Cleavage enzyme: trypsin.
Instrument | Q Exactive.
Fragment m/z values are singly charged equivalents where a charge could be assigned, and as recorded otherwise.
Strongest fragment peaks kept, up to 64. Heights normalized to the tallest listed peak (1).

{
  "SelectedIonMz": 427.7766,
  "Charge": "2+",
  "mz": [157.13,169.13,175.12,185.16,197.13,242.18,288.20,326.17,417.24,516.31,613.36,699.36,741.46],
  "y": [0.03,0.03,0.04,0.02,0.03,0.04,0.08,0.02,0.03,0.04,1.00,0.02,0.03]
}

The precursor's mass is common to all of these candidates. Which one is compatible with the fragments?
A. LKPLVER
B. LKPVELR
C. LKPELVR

Option B, LKPVELR. Ion matches (b and y): 5 for A, 7 for B and 5 for C.

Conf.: 98%
Assignments: internal PV-CO 169.13 | y1 175.12 | internal PV 197.13 | b2 242.18 | y2 288.20 | internal PVE 326.17 | y3 417.24 | y4 516.31 | y5 613.36 | y6 741.46